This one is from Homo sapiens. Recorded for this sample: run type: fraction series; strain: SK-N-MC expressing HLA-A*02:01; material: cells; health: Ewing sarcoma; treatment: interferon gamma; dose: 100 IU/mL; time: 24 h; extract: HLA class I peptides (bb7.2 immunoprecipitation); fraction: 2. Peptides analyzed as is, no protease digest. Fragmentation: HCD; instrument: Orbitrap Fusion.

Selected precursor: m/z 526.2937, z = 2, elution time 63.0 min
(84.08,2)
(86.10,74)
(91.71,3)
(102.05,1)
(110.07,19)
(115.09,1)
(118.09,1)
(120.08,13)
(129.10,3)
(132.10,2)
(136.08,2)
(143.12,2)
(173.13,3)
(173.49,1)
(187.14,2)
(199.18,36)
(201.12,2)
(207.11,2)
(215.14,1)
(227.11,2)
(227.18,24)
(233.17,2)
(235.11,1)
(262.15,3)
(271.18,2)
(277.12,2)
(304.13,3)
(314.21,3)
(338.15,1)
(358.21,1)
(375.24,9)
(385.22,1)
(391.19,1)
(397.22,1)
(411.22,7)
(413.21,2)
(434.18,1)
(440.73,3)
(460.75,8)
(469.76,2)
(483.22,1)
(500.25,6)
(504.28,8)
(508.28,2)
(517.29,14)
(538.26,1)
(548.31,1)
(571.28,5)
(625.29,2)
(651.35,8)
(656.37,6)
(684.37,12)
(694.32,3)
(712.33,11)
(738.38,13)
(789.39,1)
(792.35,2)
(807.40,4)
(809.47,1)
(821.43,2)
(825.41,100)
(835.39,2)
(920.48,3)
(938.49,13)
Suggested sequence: ILSSFESRL
How sure: 0.99
Lower-ranked matches: none
Molecular formula: C47H78N12O15
Explained intensity: 74%
Cleavages seen: 7 of 8
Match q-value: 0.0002
Taxon: Homo sapiens
Precursor neutral mass: 1050.573 Da
Assigned peaks:
(84.08,2) ?
(86.10,74) imm L/I
(91.71,3) ?
(102.05,1) imm E
(110.07,19) ?
(115.09,1) ?
(118.09,1) ?
(120.08,13) imm F
(129.10,3) ?
(132.10,2) y1
(136.08,2) ?
(143.12,2) ?
(173.13,3) internal LS-CO
(173.49,1) ?
(187.14,2) ?
(199.18,36) a2
(201.12,2) internal LS
(207.11,2) internal SF-CO
(215.14,1) ?
(227.11,2) ?
(227.18,24) b2
(233.17,2) ?
(235.11,1) internal SF
(262.15,3) ?
(271.18,2) y2-NH3
(277.12,2) internal FE
(304.13,3) ?
(314.21,3) b3
(338.15,1) ?
(358.21,1) y3-NH3
(375.24,9) y3
(385.22,1) ?
(391.19,1) ?
(397.22,1) ?
(411.22,7) ?
(413.21,2) y7^2
(434.18,1) ?
(440.73,3) ?
(460.75,8) b8^2
(469.76,2) y8^2
(483.22,1) ?
(500.25,6) ?
(504.28,8) y4
(508.28,2) ?
(517.29,14) precursor-H2O^2
(538.26,1) ?
(548.31,1) b5
(571.28,5) ?
(625.29,2) ?
(651.35,8) y5
(656.37,6) ?
(684.37,12) ?
(694.32,3) ?
(712.33,11) ?
(738.38,13) y6
(789.39,1) ?
(792.35,2) ?
(807.40,4) y7-H2O
(809.47,1) ?
(821.43,2) ?
(825.41,100) y7
(835.39,2) ?
(920.48,3) b8
(938.49,13) y8
Probable co-eluting peptide: RLDDAIHVL, 2+, precursor 526.30. Ions: 385.22 (b3) | 500.25 (b4) | 571.28 (b5) | 684.37 (b6) | 821.43 (b7)